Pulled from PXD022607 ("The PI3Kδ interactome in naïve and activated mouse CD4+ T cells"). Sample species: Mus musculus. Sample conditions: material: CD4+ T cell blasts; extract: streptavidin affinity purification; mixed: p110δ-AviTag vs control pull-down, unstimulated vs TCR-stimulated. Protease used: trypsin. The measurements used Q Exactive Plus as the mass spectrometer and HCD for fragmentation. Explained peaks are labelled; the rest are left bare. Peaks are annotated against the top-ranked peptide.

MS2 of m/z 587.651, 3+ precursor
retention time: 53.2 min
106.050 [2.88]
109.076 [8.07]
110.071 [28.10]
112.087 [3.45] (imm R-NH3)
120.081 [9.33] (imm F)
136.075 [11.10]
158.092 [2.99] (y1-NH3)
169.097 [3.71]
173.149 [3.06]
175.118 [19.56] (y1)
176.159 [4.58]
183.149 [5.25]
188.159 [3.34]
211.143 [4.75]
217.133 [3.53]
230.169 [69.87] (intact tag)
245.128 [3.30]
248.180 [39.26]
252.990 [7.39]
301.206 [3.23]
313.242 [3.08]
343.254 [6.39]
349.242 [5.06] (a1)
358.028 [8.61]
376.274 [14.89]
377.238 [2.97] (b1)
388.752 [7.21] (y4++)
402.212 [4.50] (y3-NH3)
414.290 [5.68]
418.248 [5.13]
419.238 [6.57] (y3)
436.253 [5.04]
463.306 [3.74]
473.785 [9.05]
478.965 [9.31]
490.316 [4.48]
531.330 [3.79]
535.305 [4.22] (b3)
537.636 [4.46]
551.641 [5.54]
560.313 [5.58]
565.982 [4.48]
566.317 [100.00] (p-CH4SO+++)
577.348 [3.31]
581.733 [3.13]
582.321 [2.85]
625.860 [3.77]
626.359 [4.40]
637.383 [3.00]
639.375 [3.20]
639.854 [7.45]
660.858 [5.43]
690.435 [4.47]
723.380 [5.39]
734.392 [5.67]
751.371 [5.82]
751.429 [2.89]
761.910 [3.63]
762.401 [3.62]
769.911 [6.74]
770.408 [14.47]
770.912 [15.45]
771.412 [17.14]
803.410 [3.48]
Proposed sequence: (tmt)-FGTSEM(ox)SK(tmt)PFR, 0.90
Explained intensity: 40%
Protein's organism: Mus musculus